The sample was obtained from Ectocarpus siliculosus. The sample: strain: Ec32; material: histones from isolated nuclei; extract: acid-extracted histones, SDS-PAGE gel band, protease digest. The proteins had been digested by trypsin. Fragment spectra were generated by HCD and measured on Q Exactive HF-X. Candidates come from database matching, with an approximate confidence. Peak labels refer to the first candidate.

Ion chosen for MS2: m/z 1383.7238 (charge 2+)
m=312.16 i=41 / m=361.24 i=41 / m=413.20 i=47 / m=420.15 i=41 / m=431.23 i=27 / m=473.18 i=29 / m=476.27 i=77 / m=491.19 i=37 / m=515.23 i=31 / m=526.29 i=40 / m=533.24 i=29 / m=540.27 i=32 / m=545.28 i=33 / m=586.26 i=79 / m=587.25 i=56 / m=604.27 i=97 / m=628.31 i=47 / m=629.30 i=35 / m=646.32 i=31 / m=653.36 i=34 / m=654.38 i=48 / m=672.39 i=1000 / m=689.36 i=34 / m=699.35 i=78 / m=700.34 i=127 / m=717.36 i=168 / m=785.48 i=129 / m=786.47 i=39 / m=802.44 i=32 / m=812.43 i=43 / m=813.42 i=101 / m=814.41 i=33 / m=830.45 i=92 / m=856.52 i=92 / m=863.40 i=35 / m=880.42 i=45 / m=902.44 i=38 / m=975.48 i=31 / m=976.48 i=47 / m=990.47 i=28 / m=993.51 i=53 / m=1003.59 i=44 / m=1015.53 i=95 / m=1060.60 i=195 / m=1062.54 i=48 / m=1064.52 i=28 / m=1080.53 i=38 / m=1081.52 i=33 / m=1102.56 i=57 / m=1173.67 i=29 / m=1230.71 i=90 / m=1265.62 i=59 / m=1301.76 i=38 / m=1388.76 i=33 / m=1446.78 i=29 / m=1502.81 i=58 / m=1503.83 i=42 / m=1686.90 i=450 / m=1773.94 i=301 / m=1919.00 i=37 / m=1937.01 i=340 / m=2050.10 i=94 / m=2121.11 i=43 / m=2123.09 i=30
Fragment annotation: 312.16 = int(PVD), 361.24 = y3, 413.20 = int(PVDT), 420.15 = int(GM(+15.99)NT), 431.23 = b4, 476.27 = y4, 526.29 = int(PVDTL), 545.28 = b5, 628.31 = b6-18, 629.30 = b6-17, 646.32 = b6, 653.36 = b7-64, 654.38 = y6-18, 672.39 = y6, 689.36 = a7, 699.35 = b7-18, 700.34 = b7-17, 717.36 = b7, 785.48 = y7, 812.43 = b8-18, 813.42 = b8-17, 830.45 = b8, 856.52 = y8, 975.48 = b9-18, 976.48 = b9-17, 993.51 = b9, 1003.59 = y9, 1060.60 = y10, 1062.54 = b10-18, 1080.53 = b10, 1102.56 = y23-18^2, 1173.67 = y11, 1230.71 = y12, 1301.76 = y13, 1388.76 = y14, 1502.81 = y16, 1686.90 = y18, 1773.94 = y19, 1919.00 = y20-18, 1937.01 = y20, 2050.10 = y21, 2121.11 = y22
Top hit: IIGM(+15.99)NTAIYSPSGGSAGIGFAIPVDTLK
Chance of being right: 99%
Modifications: oxidation on M4
Elemental formula: C124H200N30O39S
Monoisotopic mass: 2765.4310 Da
Error: +0.8 ppm
Explained intensity: 82%
Bond coverage: 19 of 27
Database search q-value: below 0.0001
Protein: Serine type protease, similar to Protease Do-like 1, chloroplast (Esi_0142_0050, D7FK95)
Location: 245-272
Organism: Ectocarpus siliculosus